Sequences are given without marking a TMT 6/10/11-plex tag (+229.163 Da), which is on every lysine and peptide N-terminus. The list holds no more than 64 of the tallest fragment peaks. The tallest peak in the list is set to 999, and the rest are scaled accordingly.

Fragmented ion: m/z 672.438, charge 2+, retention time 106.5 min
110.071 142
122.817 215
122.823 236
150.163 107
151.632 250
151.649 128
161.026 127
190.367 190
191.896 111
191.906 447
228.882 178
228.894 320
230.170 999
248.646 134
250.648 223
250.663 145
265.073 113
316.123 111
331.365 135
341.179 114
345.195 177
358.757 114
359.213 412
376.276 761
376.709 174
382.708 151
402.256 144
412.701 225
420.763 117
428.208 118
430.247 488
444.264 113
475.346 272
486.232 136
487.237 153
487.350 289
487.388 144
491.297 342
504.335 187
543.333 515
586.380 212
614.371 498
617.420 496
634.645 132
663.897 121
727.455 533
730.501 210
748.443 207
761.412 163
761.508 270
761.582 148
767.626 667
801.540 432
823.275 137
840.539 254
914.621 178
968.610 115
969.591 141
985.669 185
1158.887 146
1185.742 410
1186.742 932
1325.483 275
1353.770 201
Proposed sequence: EAIAILQK
Confidence: 0.99
Runners-up: nothing close
Formula: C56[13C]8H112N12[15N]2O16
Intensity explained: 39%
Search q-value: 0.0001
Residues whose order the peaks leave open: none
Annotated peaks: y1 = 376.276, y2 = 504.335, y3 = 617.420, y4 = 730.501, y5 = 801.540, y6 = 914.621, y7 = 985.669, b1 = 359.213, b2 = 430.247, b3 = 543.333, b4 = 614.371, b5 = 727.455, b6 = 840.539, a2 = 402.256, a4 = 586.380, intact tag = 230.170

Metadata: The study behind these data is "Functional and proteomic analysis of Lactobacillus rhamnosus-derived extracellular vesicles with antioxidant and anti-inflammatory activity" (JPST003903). The sample comes from Lacticaseibacillus rhamnosus. The sample: strain: BS-Pro-8 (KCTC 15876BP); material: bacterial vesicles (extracellular vesicles and cell-derived vesicles, pooled); method: TMT 6-plex, nano-LC C18, Orbitrap Exploris 480; tmt channels: extracellular vesicles and cell-derived vesicles. Peptides were produced with trypsin as the protease. Fragmentation used: HCD.